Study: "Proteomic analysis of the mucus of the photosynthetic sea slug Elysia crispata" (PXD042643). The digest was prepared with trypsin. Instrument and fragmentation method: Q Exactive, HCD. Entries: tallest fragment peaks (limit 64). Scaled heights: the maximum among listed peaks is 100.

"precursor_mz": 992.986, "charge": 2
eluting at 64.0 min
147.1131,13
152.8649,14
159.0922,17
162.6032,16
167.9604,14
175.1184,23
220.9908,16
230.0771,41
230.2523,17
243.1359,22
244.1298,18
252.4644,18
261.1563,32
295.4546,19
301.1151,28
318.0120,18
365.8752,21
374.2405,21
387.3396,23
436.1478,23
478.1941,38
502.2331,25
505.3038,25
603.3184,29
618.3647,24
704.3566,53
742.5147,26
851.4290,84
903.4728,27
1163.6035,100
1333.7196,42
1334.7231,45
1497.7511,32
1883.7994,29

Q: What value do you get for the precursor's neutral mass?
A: The neutral mass is 1983.957 Da, from (m/z − 1.00728) × 2.

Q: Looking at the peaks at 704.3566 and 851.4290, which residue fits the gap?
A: The gap equals 147.0724 and corresponds to phenylalanine (F), which has a residue mass of 147.0684.

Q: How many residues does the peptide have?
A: Length: 19 residues.

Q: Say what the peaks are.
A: 147.1131 is y1, 230.0771 is internal ND, 244.1298 is y2-17, 261.1563 is y2, 301.1151 is b3, 374.2405 is y3, 478.1941 is internal FTND, 704.3566 is y6, 851.4290 is y7, 1163.6035 is y11, 1333.7196 is y13, 1334.7231 is y13 M+1

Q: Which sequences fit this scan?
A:
1) ANDSTYGLGAAIFTNDINK (high, 99%)